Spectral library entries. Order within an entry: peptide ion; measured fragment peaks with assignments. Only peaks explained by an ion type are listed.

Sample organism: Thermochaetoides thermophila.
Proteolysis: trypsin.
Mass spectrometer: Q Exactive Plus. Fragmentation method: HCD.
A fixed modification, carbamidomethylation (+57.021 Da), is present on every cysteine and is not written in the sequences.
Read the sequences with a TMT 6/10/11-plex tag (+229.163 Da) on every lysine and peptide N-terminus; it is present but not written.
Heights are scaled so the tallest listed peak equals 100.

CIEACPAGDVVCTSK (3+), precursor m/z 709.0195
<pre>
133.043 = 9.82 <imm. C(cam)>
141.102 = 3.30 <internal-PA-CO>
169.097 = 5.27 <internal-PA>
226.118 = 5.39 <internal-PAG>
230.169 = 10.04 <intact tag>
341.144 = 50.05 <internal-PAGD>
362.695 = 3.77 <y4++>
376.274 = 16.24 <y1>
390.199 = 3.45 <b1>
440.213 = 3.85 <internal-PAGDV>
463.306 = 29.71 <y2>
503.284 = 7.02 <b2>
564.354 = 34.11 <y3>
632.326 = 20.17 <b3>
703.363 = 32.45 <b4>
706.374 = 3.90 <y4-H2O>
724.384 = 69.14 <y4>
823.453 = 44.46 <y5>
835.398 = 15.66 <a5>
845.383 = 3.84 <b5-H2O>
863.393 = 100.00 <b5>
922.521 = 5.00 <y6>
1031.483 = 6.82 <b7>
1037.545 = 2.62 <y7>
1088.504 = 3.03 <b8>
1094.569 = 6.55 <y8>
1203.531 = 30.64 <b9>
1302.599 = 6.76 <b10>
</pre>
How sure: very strong

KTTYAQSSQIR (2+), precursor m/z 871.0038
<pre>
175.119 = 36.61 <y1>
230.170 = 25.40 <intact tag>
559.432 = 10.61 <a1>
576.344 = 7.95 <b6++>
587.426 = 28.44 <b1>
619.859 = 9.54 <b7++>
663.378 = 11.56 <b8++>
718.399 = 19.17 <b9-H2O++>
727.404 = 34.29 <b9++>
783.945 = 16.31 <b10++>
789.418 = 7.81 <y7>
862.000 = 53.79 <parent-H2O++>
862.494 = 100.00 <parent-NH3++>
952.480 = 10.68 <y8>
952.577 = 11.60 <b4>
1023.620 = 10.33 <b5>
1053.531 = 14.05 <y9>
1151.682 = 12.37 <b6>
1154.577 = 37.90 <y10>
1453.802 = 12.85 <b9>
</pre>
How sure: very strong

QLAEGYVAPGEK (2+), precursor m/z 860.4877
<pre>
230.169 = 34.90 <intact tag>
330.232 = 7.60 <a1>
358.227 = 36.54 <b1>
376.274 = 19.27 <y1>
443.316 = 5.47 <a2>
471.311 = 20.37 <b2>
542.348 = 22.42 <b3>
643.395 = 6.24 <a4>
659.391 = 100.00 <y4>
671.390 = 24.63 <b4>
728.411 = 17.74 <b5>
730.428 = 41.82 <y5>
829.497 = 14.18 <y6>
851.479 = 8.73 <parent-H2O++>
851.978 = 10.73 <parent-NH3++>
863.480 = 12.10 <a6>
891.475 = 32.36 <b6>
962.549 = 3.73 <a7>
990.543 = 33.89 <b7>
1049.580 = 19.03 <y8>
1061.580 = 40.84 <b8>
1178.617 = 9.37 <y9>
1249.659 = 17.16 <y10>
1344.690 = 5.01 <b11>
1362.741 = 12.02 <y11>
</pre>
How sure: very strong

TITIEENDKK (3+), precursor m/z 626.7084
<pre>
230.169 = 71.80 <intact tag>
303.221 = 9.53 <a1>
331.217 = 25.68 <b1>
367.269 = 100.00 <y2++>
376.274 = 27.35 <y1>
444.300 = 24.36 <b2>
481.804 = 23.68 <y4++>
545.348 = 20.99 <b3>
546.323 = 23.39 <y5++>
610.845 = 17.29 <y6++>
620.704 = 35.43 <parent-H2O+++>
658.431 = 14.16 <b4>
667.390 = 15.87 <y7++>
717.910 = 36.75 <y8++>
733.531 = 10.48 <y2>
774.453 = 31.92 <y9++>
787.474 = 23.53 <b5>
916.514 = 18.74 <b6>
1145.585 = 54.19 <b8>
</pre>
How sure: very strong

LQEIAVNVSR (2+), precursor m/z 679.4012
<pre>
158.092 = 11.25 <y1-NH3>
175.119 = 59.95 <y1>
230.170 = 100.00 <intact tag>
245.124 = 17.71 <y2-NH3>
262.150 = 10.92 <y2>
315.258 = 33.44 <a1>
343.253 = 58.73 <b1>
458.235 = 12.01 <y4-NH3>
471.311 = 25.65 <b2>
572.358 = 13.90 <a3>
600.354 = 50.28 <b3>
645.368 = 26.30 <y6>
670.398 = 42.18 <parent-H2O++>
670.897 = 61.52 <parent-H2O++ isotope>
713.438 = 44.48 <b4>
758.450 = 42.78 <y7>
784.476 = 80.46 <b5>
883.544 = 49.22 <b6>
887.492 = 37.34 <y8>
997.588 = 56.10 <b7>
1015.552 = 98.99 <y9>
1096.656 = 16.56 <b8>
1183.679 = 21.61 <b9>
</pre>
How sure: very strong